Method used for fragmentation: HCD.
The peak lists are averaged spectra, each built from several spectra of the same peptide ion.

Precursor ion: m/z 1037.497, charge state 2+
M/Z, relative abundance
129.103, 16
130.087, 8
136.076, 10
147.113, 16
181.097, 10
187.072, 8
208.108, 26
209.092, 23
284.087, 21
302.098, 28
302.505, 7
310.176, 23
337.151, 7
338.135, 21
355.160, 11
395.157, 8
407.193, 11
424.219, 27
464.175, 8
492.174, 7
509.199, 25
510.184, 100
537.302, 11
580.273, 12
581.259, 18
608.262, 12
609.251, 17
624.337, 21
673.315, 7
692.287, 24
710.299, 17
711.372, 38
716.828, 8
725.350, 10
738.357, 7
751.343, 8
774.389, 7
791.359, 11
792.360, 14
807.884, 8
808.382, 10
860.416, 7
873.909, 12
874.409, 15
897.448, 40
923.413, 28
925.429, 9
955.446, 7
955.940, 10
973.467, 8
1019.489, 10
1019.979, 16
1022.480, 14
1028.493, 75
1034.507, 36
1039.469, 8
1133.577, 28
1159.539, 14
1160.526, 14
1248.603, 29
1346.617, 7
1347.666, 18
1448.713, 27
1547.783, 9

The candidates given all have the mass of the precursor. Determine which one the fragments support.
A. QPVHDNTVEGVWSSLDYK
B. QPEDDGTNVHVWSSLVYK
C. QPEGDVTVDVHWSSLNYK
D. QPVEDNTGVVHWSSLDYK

C, QPEGDVTVDVHWSSLNYK.

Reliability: very strong
Annotation:
147.113 y1
310.176 y2
424.219 y3
537.302 y4
624.337 y5
711.372 y6
897.448 y7
1034.507 y8
1133.577 y9
1248.603 y10
1347.666 y11
1448.713 y12
1547.783 y13
774.389 y13++
860.416 y15++
973.467 y17++
355.160 b3
129.103 y1-H2O
130.087 y1-NH3
407.193 y3-NH3
208.108 b2-H2O
209.092 b2-NH3
337.151 b3-H2O
338.135 b3-NH3
395.157 b4-NH3
509.199 b5-H2O
510.184 b5-NH3
608.262 b6-H2O
609.251 b6-NH3
710.299 b7-NH3
808.382 b8-H2O
923.413 b9-H2O
1022.480 b10-H2O
1159.539 b11-H2O
1160.526 b11-NH3
580.273 b11-H2O++
1346.617 b12-NH3
673.315 b12-H2O++
716.828 b13-H2O++
873.909 b16-H2O++
874.409 b16-NH3++
955.446 b17-H2O++
955.940 b17-NH3++
1028.493 parent-H2O++
187.072 internal-EG
284.087 internal-EGD-H2O
302.098 internal-EGD
136.076 Y immonium